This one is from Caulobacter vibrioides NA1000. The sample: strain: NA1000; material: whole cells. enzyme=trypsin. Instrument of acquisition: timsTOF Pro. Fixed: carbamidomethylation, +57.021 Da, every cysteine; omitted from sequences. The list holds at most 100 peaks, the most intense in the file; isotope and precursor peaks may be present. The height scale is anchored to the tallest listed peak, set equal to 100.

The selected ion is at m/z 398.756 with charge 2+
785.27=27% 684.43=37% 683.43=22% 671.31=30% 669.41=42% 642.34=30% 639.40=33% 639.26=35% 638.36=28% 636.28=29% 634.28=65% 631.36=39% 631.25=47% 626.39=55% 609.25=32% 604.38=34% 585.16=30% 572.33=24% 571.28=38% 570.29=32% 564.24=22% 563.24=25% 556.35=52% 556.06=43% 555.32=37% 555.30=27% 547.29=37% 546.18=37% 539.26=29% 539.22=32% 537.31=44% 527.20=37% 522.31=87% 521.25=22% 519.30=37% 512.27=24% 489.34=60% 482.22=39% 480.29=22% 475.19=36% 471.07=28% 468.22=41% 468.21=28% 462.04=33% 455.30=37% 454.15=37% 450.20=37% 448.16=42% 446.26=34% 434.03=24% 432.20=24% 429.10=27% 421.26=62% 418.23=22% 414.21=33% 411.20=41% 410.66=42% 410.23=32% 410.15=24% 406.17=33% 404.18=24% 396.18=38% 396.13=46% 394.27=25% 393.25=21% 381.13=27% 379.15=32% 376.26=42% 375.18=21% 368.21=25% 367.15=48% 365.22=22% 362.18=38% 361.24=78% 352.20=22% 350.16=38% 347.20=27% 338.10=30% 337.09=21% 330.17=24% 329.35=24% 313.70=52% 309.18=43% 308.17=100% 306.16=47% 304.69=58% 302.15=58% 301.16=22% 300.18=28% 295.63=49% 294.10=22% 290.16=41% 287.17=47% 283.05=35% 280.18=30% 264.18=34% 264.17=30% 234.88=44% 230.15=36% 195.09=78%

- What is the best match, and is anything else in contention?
  LGHITKK
Estimated confidence: 98%

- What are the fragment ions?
  280.18 a3
290.16 b3-H2O
304.69 y5-H2O++
308.17 b3
309.18 b3 isotope
313.70 y5++
376.26 y3
421.26 b4
489.34 y4
522.31 b5
626.39 y5
683.43 y6

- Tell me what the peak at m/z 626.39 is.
  m/z 626.39 is due to y5, that is, the last 5 residues (HITKK), charge 1+.